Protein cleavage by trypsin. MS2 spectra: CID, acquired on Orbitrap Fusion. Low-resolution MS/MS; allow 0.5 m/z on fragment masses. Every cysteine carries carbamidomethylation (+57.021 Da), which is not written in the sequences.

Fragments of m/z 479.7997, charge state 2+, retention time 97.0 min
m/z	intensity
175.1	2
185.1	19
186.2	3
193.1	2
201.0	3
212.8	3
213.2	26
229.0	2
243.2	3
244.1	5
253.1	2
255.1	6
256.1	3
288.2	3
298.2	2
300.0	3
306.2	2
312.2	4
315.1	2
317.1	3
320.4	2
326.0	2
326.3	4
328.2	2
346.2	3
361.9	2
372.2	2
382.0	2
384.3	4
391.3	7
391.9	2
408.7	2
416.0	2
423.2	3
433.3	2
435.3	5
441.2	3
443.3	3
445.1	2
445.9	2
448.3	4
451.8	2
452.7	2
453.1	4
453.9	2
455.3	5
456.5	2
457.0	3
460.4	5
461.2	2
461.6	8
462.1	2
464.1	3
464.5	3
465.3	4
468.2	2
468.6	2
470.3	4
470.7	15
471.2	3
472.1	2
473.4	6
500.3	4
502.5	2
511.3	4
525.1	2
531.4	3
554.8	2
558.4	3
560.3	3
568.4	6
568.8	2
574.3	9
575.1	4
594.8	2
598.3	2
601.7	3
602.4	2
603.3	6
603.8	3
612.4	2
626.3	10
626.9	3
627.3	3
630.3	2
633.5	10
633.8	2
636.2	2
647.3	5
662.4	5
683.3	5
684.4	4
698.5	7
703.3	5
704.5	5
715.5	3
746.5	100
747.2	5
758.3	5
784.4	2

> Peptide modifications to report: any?
Modifications to report: none.

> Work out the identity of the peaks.
* 244.1 = y2
* 391.3 = y3
* 633.5 = y5
* 746.5 = y6
* 213.2 = b2
* 326.3 = b3
* 455.3 = b4
* 568.4 = b5
* 715.5 = b6
* 185.1 = a2
* 470.7 = prec-18^2

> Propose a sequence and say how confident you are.
LVLELFPK
Match confidence: high